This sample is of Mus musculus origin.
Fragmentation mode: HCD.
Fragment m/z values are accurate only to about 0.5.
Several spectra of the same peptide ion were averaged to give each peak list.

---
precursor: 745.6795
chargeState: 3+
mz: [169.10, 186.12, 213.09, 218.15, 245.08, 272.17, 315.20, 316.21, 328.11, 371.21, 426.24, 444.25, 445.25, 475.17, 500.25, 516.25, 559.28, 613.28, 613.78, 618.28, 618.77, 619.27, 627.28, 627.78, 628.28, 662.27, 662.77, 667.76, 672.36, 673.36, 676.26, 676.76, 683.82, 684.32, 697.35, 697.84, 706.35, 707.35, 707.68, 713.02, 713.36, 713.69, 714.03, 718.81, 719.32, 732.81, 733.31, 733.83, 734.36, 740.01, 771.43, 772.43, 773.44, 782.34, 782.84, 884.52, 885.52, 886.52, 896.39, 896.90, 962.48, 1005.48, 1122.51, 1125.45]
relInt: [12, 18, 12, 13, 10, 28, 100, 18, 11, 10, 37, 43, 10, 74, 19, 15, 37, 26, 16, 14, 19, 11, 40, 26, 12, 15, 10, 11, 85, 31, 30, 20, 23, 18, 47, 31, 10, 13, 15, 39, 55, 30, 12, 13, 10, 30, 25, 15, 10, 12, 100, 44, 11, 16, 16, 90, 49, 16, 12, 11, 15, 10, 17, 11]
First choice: S[Phospho]M[Oxidation]QTQVLQTAS[Phospho]LKDGPAKR
Confidence: tentative
Alternatives: S[Phospho]M[Oxidation]QTQVLQT[Phospho]ASLKDGPAKR (doubtful); SM[Oxidation]QT[Phospho]QVLQTAS[Phospho]LKDGPAKR (doubtful)
The fragments leave the site open.
Protein match: Actin-like protein 7A (Actl7a, Q9QY84)
Assignments (top candidate): 315.20 (b_2), 426.24 (b_3-17), 516.25 (a_4 or y_14-18(3+)), 672.36 (b_5), 673.36 (b_5+i), 676.26 (b_11(2+) or y_12(2+)), 713.36 (precursor-98(3+)), 740.01 (precursor-18(3+)), 771.43 (b_6), 772.43 (b_6+i), 782.84 (y_14(2+)), 884.52 (b_7), 885.52 (b_7+i)